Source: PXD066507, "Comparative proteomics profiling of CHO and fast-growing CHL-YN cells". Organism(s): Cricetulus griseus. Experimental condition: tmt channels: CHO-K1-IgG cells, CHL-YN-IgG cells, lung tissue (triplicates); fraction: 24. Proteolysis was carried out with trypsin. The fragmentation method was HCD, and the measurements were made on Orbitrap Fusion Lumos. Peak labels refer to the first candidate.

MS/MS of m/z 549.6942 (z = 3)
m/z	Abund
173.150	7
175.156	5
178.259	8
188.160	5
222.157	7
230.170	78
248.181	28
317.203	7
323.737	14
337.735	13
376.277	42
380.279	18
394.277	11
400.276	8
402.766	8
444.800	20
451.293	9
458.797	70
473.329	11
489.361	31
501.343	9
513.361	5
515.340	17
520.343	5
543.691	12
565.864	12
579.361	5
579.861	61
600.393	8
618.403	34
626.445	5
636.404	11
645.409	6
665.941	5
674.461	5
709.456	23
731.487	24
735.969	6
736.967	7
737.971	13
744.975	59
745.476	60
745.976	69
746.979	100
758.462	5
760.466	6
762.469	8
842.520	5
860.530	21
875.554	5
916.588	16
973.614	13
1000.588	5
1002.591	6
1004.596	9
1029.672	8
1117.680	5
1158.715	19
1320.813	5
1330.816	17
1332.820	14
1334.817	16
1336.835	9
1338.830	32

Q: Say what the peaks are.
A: 376.277 (y1 +K[TMT6plex]), 489.361 (y2 +I), 618.403 (y3 +E), 731.487 (y4 +I), 860.530 (y5 +E), 973.614 (y6 +I), 665.941 (y7²⁺ +K[TMT6plex]), 317.203 (b1 +[TMT6plex]-S), 674.461 (b2 +K[TMT6plex]), 337.735 (b2²⁺), 394.277 (b3²⁺ +I), 916.588 (b4 +E), 458.797 (b4²⁺), 1029.672 (b5 +I), 515.340 (b5²⁺), 1158.715 (b6 +E), 579.861 (b6²⁺), 636.404 (b7²⁺ +I), 600.393 (y3-H2O), 842.520 (y5-H2O), 543.691 (precursor-H2O³⁺), 230.170 (intact tag)

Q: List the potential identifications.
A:
#1 [TMT6plex]-SK[TMT6plex]IEIEIK[TMT6plex] [0.99]

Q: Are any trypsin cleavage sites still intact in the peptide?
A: No cut occurred after K2, so the count is 1.

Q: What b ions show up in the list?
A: b1, b2, b3, b4, b5, b6 and b7.

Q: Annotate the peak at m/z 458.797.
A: At m/z 458.797: b4²⁺, corresponding to the first 4 residues (SKIE), charge 2+.